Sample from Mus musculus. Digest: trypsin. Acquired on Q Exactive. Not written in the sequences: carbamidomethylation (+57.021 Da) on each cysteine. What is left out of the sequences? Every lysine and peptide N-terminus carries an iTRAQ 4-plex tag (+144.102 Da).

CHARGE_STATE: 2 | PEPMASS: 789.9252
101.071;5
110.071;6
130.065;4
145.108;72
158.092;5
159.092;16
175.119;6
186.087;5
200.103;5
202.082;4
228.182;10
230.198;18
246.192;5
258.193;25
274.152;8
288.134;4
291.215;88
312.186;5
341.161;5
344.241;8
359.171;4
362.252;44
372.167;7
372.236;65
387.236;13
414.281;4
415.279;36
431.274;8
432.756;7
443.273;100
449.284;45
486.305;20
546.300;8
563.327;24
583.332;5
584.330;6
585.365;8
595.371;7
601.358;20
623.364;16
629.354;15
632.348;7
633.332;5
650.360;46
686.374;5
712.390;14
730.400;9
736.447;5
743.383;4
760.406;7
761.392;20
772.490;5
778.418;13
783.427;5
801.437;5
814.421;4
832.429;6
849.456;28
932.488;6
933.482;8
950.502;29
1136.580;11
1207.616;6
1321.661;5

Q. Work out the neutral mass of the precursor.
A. 1577.836 Da, from (m/z − 1.00728) × 2.

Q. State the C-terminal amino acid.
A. K = lysine.

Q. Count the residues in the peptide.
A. The peptide is 12 residues long.

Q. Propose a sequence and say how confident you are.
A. INAWTAQSNSAK [very strong]

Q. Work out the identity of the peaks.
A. imm Q = 101.071, tag ion = 145.108, int(NA-CO) = 158.092, imm W = 159.092, int(NA) = 186.087, int(AQ) = 200.103, int(SN) = 202.082, a1 = 230.198, b1 = 258.193, int(WT) = 288.134, y1 = 291.215, int(AWT-H2O) = 341.161, a2 = 344.241, int(AWT) = 359.171, y2 = 362.252, int(NAW) = 372.167, b2 = 372.236, a3 = 415.279, y3-H2O = 431.274, b3 = 443.273, y3 = 449.284, y4-NH3 = 546.300, y4 = 563.327, a4 = 601.358, b4 = 629.354, y5-H2O = 632.348, y5-NH3 = 633.332, y5 = 650.360, b5-H2O = 712.390, b5 = 730.400, y6-H2O = 760.406, y6-NH3 = 761.392, y6 = 778.418, b6-H2O = 783.427, b6 = 801.437, y7-NH3 = 832.429, y7 = 849.456, y8-H2O = 932.488, y8-NH3 = 933.482, y8 = 950.502, y9 = 1136.580, y10 = 1207.616, y11 = 1321.661